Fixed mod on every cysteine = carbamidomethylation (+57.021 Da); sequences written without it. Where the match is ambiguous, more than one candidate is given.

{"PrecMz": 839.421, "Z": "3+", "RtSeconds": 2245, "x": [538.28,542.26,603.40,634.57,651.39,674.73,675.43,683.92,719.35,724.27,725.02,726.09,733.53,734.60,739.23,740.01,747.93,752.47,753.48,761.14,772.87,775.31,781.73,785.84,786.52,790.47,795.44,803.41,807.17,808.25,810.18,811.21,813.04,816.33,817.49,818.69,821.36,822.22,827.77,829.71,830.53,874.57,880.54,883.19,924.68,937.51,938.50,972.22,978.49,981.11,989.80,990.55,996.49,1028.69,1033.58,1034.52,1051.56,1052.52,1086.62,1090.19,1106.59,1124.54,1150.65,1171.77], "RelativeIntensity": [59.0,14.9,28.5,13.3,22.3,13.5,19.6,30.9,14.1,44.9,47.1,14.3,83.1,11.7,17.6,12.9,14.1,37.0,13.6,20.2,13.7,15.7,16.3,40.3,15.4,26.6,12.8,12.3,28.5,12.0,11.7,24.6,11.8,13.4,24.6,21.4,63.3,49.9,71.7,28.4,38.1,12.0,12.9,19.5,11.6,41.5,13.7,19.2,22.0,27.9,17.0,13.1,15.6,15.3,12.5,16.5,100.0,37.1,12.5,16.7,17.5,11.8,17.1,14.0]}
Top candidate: EM[Oxidation]AIGDHILQQNVNGQTISLYR [0.99]
Mods: oxidation on M2; Elemental formula: C107H174N32O36S; Intensity explained: 43%; Bonds covered: 13 of 21; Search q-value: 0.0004; Order taken from the database: E1-I4, G5-I8, Q11-N12, S19-L20
Peak annotations: 538.28 -> y4 | 651.39 -> y5 | 752.47 -> y6 | 880.54 -> y7 | 937.51 -> y8 | 1051.56 -> y9 | 1150.65 -> y10 | 761.14 -> y13^2+ | 817.49 -> y14^2+ | 1028.69 -> y18^2+ | 996.49 -> b9 | 1124.54 -> b10 | 683.92 -> b12^2+ | 733.53 -> b13^2+ | 790.47 -> b14^2+ | 883.19 -> b16^2+ | 1090.19 -> b20^2+ | 1171.77 -> b21^2+ | 1034.52 -> y9-17 | 978.49 -> b9-18 | 1033.58 -> b19^2+ or y9-18 | 753.48 -> y6 13C | 938.50 -> y8 13C | 1052.52 -> y9 13C

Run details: Conditions of this sample: run type: standard; material: synthetic tryptic peptide pool. Which instrument and fragmentation? Orbitrap Fusion ETD and CID. MS2 resolution: low (0.5 m/z tolerance). Material: synthetic peptides.